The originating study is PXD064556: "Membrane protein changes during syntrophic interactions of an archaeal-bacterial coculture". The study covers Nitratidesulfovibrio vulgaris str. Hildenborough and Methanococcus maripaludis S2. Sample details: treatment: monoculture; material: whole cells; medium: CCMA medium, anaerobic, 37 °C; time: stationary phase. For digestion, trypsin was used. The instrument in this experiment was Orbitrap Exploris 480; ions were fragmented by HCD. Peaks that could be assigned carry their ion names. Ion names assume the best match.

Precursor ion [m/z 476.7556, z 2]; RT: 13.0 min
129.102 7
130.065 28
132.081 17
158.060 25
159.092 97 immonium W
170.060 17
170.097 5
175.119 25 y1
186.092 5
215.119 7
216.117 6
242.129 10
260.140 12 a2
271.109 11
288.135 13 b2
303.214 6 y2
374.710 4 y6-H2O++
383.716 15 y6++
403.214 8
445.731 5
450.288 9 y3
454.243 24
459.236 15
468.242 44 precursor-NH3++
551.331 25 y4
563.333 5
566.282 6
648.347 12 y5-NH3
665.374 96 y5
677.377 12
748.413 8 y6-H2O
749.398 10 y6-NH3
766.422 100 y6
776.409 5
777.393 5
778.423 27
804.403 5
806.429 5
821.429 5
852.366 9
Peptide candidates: {"WTNTFKR": "99%"}
Modified residues: none; Elemental formula: C44H65N13O11; Calculated mass: 951.4926 Da; Matched intensity: 64%; Observed mass: 951.497 Da; Order not shown by the fragments: none